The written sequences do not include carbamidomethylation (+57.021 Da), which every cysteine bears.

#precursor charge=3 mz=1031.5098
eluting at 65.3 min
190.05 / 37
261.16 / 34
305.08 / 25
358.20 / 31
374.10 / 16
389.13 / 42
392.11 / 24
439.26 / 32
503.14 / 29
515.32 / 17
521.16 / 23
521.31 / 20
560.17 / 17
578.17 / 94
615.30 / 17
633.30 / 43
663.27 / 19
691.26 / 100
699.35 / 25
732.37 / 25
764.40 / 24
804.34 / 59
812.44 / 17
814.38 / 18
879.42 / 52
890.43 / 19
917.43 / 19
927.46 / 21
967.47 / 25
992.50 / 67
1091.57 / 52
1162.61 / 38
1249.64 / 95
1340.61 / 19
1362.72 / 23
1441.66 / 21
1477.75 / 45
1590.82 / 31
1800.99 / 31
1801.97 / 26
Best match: [Acetyl]-M[Oxidation]DSEGILLGM[Oxidation]GNPLLDISAVIDQDFLNK
P(correct): 99%
Other contenders: nothing close
Modified residues: acetylation on the N-terminus, oxidation on M1 and oxidation on M10 | Calculated monoisotopic mass: 3091.5094 Da | Precursor mass error: -0.6 ppm | Intensity explained: 76% | Bonds covered: 20 of 27 | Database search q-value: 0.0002 | Protein: Adenosine kinase (Q5DKU6) | Measured neutral mass: 3091.508 Da
Peak assignments:
691.26  b6
1249.64  y11
578.17  b5
992.50  y8
804.34  b7
879.42  y7
1091.57  y9
1477.75  y13
389.13  internal DSEG
1162.61  y10
190.05  b1
261.16  y2
439.26  internal PLLD
1590.82  y14
1800.99  y16
503.14  b4-H2O
305.08  b2
764.40  y6
392.11  b3
521.16  b4
1362.72  y12
521.31  y4
663.27  a6
917.43  b8
560.17  b5-H2O
374.10  b3-H2O

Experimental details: In terms of species, the sample is from Nicotiana benthamiana. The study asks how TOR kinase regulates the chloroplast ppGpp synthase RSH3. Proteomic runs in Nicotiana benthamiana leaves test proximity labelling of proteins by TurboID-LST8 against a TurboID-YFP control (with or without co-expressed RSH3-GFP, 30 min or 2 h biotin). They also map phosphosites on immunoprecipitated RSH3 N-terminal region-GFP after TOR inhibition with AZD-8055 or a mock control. Agroinfiltrated leaves; biotin-labelled proteins enriched on streptavidin beads, or GFP-fusions immunoprecipitated with anti-GFP nanobody beads; on-bead or S-trap trypsin digestion; C18 nanoLC, Q Exactive Plus positive mode, top-10 DDA. Sample details: material: leaf; treatment: biotin labelling; time: 2 h; extract: streptavidin enrichment of biotinylated proteins. Cleavage enzyme: trypsin. Acquired with HCD fragmentation.